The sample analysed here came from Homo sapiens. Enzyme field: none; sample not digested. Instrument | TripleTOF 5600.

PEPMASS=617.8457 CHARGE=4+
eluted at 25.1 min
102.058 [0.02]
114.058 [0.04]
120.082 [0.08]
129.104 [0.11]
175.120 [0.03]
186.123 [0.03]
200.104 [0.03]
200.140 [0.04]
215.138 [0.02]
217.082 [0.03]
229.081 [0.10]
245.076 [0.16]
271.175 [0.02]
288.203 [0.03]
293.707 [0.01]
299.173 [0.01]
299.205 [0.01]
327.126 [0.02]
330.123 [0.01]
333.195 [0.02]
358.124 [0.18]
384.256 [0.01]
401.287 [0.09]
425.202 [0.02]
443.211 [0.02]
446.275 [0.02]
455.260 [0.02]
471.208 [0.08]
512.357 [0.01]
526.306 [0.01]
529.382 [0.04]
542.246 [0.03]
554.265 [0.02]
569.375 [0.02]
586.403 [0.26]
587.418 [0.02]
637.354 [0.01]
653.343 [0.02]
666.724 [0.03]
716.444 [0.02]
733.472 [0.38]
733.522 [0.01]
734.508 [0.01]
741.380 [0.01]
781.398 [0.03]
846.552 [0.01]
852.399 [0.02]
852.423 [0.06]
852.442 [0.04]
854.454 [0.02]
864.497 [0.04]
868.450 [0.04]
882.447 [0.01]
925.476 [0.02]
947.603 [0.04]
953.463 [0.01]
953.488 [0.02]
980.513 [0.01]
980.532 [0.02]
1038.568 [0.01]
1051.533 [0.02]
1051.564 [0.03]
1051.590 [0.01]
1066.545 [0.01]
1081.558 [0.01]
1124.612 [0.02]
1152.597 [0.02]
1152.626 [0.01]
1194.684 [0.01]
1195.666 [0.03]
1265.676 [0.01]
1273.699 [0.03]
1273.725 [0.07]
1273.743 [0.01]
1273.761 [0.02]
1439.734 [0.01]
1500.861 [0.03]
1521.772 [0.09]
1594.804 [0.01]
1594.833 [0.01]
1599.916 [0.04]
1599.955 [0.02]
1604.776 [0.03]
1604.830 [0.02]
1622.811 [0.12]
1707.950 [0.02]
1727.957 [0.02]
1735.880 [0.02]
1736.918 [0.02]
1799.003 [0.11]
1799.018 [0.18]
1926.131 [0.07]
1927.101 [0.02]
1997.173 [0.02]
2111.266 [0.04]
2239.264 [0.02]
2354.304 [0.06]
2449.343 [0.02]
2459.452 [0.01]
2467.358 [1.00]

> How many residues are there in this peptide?
23 amino acid residues.

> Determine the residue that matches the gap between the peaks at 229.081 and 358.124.
The residue mass of glutamate (E) is 129.043, which matches the gap of 129.043.

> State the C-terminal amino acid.
That is arginine (R).

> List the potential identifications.
(ac)-ADEIAKAQVARPGGDTIFGKIIR (almost certain)

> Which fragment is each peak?
120.082	imm F
175.120	y1
186.123	internal GK
200.104	internal AQ
200.140	internal AK
215.138	internal TI
217.082	internal DT
229.081	b2
245.076	internal DE
271.175	y2-NH3
288.203	y2
293.707	y5++
299.173	internal AQV
299.205	internal GKI
358.124	b3
384.256	y3-NH3
401.287	y3
443.211	a4
446.275	internal IFGK
471.208	b4
512.357	y4-NH3
529.382	y4
542.246	b5
569.375	y5-NH3
586.403	y5
666.724	y19+++
716.444	y6-NH3
733.472	y6
741.380	b7
846.552	y7
852.399	b8-NH3
864.497	y16++
868.450	b17++
947.603	y8
1273.725	y12
1500.861	y14
1521.772	b15
1599.916	y15
1622.811	b16
1735.880	b17
1799.018	y17
1927.101	y18

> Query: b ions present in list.
b2, b3, b4, b5, b7, b15, b16 and b17.

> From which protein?
Adenosine 5'-monophosphoramidase HINT1 (HINT1, P49773), residues 2 to 24.

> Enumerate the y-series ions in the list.
y1, y2, y3, y4, y5, y6, y7, y8, y12, y14, y15, y16, y17, y18 and y19.

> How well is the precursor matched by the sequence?
The expected m/z is 617.8460, making the error -0.4 ppm.